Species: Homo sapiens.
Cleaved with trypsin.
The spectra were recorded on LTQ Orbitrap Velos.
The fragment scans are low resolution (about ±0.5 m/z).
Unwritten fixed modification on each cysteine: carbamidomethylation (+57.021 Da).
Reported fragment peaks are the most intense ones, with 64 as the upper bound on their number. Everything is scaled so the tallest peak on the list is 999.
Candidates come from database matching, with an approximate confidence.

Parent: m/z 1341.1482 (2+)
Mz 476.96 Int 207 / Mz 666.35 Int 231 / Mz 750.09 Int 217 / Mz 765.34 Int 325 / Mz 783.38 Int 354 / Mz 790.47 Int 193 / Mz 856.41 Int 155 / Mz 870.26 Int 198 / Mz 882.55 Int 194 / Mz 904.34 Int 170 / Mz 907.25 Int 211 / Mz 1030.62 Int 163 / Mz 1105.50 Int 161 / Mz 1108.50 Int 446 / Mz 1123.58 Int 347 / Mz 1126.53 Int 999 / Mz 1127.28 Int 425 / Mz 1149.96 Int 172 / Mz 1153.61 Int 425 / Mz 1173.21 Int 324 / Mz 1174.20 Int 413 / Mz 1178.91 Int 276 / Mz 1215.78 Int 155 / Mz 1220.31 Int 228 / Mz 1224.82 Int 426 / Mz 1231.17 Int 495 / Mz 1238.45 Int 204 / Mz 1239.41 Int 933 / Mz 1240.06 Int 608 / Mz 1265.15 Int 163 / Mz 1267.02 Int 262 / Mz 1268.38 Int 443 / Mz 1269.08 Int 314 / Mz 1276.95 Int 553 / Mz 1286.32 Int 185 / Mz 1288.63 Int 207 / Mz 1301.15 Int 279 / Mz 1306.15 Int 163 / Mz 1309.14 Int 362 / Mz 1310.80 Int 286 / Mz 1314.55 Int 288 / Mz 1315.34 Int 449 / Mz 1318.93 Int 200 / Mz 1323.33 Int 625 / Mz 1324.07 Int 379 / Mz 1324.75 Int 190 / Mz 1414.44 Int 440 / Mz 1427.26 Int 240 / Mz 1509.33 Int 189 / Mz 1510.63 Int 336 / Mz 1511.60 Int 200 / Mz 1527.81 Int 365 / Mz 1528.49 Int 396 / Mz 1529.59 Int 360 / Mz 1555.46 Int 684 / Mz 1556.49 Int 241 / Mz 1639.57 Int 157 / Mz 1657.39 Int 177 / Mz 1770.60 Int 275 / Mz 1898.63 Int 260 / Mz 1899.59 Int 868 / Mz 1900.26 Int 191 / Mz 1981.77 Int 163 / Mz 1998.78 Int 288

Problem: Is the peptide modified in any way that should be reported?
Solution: No reportable modification.

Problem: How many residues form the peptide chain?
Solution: 23 residues in total.

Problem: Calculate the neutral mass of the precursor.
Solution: It comes to 2680.282 Da, via (m/z − 1.00728) × 2.

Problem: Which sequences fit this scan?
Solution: YATTGKCELENCQPFVVETLHGK
Confidence in the match: secure

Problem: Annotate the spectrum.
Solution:
y7 783.38
y8 882.55
y17^2 1030.62
y10 1126.53
y20^2 1173.21
b21^2 or a11 1239.41
y12 1414.44
b12 1427.26
y13 1528.49
y13+i 1529.59
b13 1555.46
b13+i 1556.49
y14-H2O 1639.57
y14 1657.39
y15 1770.60
b16 1898.63
y16 1899.59

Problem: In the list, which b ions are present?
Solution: b12, b13 and b16.

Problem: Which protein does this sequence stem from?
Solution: Amidophosphoribosyltransferase (PPAT, Q06203), residues 94 to 116.

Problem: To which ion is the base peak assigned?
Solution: It is y10 at m/z 1126.53: the last 10 residues (PFVVETLHGK), charge 1+.

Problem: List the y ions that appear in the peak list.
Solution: y7, y8, y10, y12, y13, y14, y15, y16, y17 and y20.